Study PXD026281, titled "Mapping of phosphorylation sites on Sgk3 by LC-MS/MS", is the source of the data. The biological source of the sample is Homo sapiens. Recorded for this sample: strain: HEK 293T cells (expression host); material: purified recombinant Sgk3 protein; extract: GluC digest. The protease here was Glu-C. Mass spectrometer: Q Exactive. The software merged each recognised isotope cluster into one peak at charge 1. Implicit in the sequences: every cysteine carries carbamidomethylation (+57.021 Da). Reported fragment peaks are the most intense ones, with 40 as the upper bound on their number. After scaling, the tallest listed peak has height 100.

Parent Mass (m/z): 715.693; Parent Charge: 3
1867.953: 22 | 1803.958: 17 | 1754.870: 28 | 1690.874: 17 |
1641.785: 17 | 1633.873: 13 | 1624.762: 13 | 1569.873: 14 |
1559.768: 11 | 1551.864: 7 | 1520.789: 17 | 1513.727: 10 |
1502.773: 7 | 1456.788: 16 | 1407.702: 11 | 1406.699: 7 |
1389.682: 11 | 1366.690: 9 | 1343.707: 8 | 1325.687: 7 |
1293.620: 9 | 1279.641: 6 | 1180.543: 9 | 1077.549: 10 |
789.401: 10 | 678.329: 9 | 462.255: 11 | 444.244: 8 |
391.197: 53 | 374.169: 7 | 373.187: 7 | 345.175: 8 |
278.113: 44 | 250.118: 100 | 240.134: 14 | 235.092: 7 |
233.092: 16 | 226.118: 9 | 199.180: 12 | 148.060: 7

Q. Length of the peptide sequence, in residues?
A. Peptide length = 18 residues.

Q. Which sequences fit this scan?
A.
* NYLIQM(ox)ARYGQLSEKVSE (confident)

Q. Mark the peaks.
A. a2 250.118; b3 391.197; b2 278.113; y15 1754.870; y16 1867.953; y15-CH4SO 1690.874; y16-CH4SO 1803.958; y14 1641.785; y14-NH3 1624.762; y4 462.255; y13 1513.727; y12 1366.690; y6 678.329; internal SEK 345.175; y4-H2O 444.244; y2 235.092; y1 148.060; b3-NH3 374.169; b3-H2O 373.187

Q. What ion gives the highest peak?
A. Identity of m/z 250.118: a2 - the first 2 residues (NY), charge 1+, minus CO.

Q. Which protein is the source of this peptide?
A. Programmed cell death protein 5 (PDCD5, O14737), residues 72 to 89.

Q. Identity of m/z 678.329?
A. The peak at m/z 678.329 is y6: the last 6 residues (SEKVSE), charge 1+.